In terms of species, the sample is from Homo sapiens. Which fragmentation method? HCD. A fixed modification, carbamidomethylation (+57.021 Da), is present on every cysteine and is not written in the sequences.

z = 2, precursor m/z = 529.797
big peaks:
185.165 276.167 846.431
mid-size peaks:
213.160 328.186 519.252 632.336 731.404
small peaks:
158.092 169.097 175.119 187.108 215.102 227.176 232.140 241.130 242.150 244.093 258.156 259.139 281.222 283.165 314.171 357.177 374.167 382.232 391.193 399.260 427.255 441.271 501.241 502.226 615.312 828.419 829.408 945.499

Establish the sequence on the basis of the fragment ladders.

Precursor neutral mass is 1057.579 Da (m/z 529.797, charge state 2+).

y series, read from the C-terminus, beginning at water plus a proton (19.018):
y1 175.119: +156.101 = R
y2 276.167: +101.048 = T
y3 391.193: +115.026 = D
y4 519.252: +128.059 = Q
y5 632.336: +113.084 = L/I
y6 731.404: +99.068 = V
y7 846.431: +115.027 = D
y8 945.499: +99.068 = V
Interval from the last y ion to the full peptide (MH+): 113.09 = L/I

b ladder as read from the N-terminus, with a proton (1.007) as the base:
b2 213.160: +212.153 = a gap consistent with L/I + V
b3 328.186: +115.026 = D
b4 427.255: +99.069 = V

Match: LVDVLQDTR, calculated mass 1057.577 Da. Note that the steps do not separate L from I.

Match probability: 99%
What each peak is:
158.09	y1-NH3
175.12	y1
185.17	a2
187.11	internal-VD-CO
213.16	b2
215.10	internal-VD
242.15	internal-LQ
244.09	internal-QD
258.16	y2-H2O
259.14	y2-NH3
276.17	y2
314.17	internal-VDV
328.19	b3
357.18	internal-LQD
374.17	y3-NH3
391.19	y3
399.26	a4
427.26	b4
501.24	y4-H2O
502.23	y4-NH3
519.25	y4
615.31	y5-NH3
632.34	y5
731.40	y6
828.42	y7-H2O
829.41	y7-NH3
846.43	y7
945.50	y8